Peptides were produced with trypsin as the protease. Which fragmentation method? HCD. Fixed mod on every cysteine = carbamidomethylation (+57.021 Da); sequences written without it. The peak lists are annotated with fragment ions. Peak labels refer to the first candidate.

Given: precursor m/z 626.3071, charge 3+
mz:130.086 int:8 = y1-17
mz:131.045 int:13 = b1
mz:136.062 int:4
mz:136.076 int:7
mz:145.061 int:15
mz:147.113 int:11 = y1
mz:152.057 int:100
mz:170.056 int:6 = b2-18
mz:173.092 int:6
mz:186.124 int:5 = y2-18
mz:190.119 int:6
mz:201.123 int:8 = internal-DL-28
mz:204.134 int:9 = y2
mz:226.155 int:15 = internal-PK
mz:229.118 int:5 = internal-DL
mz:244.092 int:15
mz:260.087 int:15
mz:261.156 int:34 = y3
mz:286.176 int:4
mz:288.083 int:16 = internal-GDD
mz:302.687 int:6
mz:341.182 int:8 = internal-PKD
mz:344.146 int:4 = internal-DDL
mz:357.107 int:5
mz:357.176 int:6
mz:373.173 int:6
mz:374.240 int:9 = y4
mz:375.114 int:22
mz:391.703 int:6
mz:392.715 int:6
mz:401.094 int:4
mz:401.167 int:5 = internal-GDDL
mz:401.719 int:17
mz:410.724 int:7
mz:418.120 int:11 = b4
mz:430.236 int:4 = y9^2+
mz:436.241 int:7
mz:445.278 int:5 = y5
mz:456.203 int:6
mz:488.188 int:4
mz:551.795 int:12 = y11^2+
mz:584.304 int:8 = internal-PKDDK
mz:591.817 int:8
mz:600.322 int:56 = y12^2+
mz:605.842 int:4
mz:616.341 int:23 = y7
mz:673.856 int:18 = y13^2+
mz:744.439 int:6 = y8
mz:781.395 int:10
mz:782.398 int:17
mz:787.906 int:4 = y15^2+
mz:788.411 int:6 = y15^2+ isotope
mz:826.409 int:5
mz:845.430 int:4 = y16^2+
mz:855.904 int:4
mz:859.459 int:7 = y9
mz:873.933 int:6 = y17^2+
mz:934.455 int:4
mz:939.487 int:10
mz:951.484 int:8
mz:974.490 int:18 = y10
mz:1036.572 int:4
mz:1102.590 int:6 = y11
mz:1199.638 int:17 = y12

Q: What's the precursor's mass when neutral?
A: 1875.899 Da = 3 × (m/z − 1.00728).

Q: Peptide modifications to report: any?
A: Yes. What should be reported: carbamylation on the N-terminus.

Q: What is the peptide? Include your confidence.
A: [Carbamyl]-SGDDLFPKDDKGNAIGGK, confident, 99%

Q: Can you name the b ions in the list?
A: b1 and b4.

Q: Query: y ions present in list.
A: y1, y2, y3, y4, y5, y7, y8, y9, y10, y11, y12, y13, y15, y16 and y17.

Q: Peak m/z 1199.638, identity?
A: The annotation at m/z 1199.638 is y12, which stands for the last 12 residues (PKDDKGNAIGGK), charge 1+.